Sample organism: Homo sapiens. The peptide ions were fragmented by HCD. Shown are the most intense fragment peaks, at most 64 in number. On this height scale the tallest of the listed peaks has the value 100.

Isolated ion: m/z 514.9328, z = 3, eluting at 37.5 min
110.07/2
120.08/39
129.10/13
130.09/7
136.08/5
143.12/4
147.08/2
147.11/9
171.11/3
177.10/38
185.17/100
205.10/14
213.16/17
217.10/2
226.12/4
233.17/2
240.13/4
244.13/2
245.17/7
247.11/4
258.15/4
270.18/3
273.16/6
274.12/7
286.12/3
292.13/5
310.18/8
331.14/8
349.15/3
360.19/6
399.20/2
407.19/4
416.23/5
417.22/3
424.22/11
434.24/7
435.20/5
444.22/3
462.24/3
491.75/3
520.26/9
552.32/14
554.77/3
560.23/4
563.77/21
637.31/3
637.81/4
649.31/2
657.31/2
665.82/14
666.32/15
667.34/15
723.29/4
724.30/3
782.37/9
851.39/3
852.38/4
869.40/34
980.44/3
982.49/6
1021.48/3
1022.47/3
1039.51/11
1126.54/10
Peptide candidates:
1. VIGFSGLSDDKNYK [99%]
Formula: C69H107N17O23
Calculated mass: 1541.7726 Da
Precursor error: +2.6 ppm
Share of listed intensity explained: 85%
Backbone bonds with an ion: 12 of 13
Taxon: Homo sapiens
Order taken from the database: V1-I2
Labelled peaks: {"a2": 185.17, "immonium F": 120.08, "int(GF-CO)": 177.10, "y7": 869.40, "y10++": 563.77, "b2": 213.16, "y5": 667.34, "y12++ 13C": 666.32, "int(GF)": 205.10, "y12++": 665.82, "y4": 552.32, "y1-H2O": 129.10, "y3": 424.22, "y9": 1039.51, "y10": 1126.54, "y6": 782.37, "y9++": 520.26, "y1": 147.11, "y2": 310.18, "int(GFS-H2O)": 274.12, "y1-NH3": 130.09, "y8": 982.49, "int(GFS)": 292.13, "y7++": 435.20, "immonium Y": 136.08, "int(SGL)": 258.15, "int(IG-CO)": 143.12, "y7-NH3": 852.38, "y3-NH3": 407.19, "y11++ 13C": 637.81, "int(SGL-H2O)": 240.13, "y7-H2O": 851.39, "y8++": 491.75, "int(IG)": 171.11, "y10-H2O++": 554.77, "b3": 270.18, "int(GFSG)": 349.15, "y11++": 637.31, "int(DK)": 244.13, "y2-NH3++": 147.08, "y12-NH3++": 657.31}